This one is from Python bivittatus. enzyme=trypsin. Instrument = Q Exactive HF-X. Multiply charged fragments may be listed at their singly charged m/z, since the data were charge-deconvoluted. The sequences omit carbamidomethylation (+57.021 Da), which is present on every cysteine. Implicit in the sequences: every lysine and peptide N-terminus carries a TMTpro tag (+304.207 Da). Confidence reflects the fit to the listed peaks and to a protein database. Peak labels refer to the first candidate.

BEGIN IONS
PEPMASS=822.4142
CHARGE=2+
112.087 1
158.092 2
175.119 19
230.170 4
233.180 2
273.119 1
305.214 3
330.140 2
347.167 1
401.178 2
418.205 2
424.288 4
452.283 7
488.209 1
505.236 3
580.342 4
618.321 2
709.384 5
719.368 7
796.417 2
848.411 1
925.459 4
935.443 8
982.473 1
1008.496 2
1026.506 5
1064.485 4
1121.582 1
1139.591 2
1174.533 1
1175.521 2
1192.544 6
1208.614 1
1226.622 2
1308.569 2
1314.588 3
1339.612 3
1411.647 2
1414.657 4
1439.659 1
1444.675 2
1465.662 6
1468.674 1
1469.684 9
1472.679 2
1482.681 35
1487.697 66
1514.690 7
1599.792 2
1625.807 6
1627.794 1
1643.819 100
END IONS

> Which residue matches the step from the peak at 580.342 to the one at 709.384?
Peak-to-peak difference 129.042; matches glutamate (E), residue mass 129.043.

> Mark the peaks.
[(175.119, "y_1"), (347.167, "y_3"), (418.205, "y_4"), (505.236, "y_5"), (618.321, "y_6"), (719.368, "y_7"), (848.411, "y_8"), (935.443, "y_9"), (1064.485, "y_10"), (1192.544, "y_11"), (452.283, "b_1"), (580.342, "b_2"), (709.384, "b_3"), (796.417, "b_4"), (925.459, "b_5"), (1026.506, "b_6"), (1139.591, "b_7"), (1226.622, "b_8"), (158.092, "y_1-NH3"), (273.119, "y_2-NH3"), (330.140, "y_3-NH3"), (401.178, "y_4-NH3"), (488.209, "y_5-NH3"), (1174.533, "y_11-H2O"), (1175.521, "y_11-NH3"), (1008.496, "b_6-H2O"), (1121.582, "b_7-H2O"), (1208.614, "b_8-H2O"), (424.288, "a_1"), (1643.819, "p"), (112.087, "imm. R-NH3"), (305.214, "cleaved tag")]

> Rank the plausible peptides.
1) FQESETLSAGDR, 0.99

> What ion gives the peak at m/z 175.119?
m/z 175.119 is identified as y_1, representing the last residue (R), charge 1+.

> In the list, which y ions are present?
y1, y3, y4, y5, y6, y7, y8, y9, y10 and y11.

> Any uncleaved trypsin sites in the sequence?
The peptide contains none.

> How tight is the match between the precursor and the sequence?
That is an error of +0.9 ppm, since the calculated m/z is 822.4134.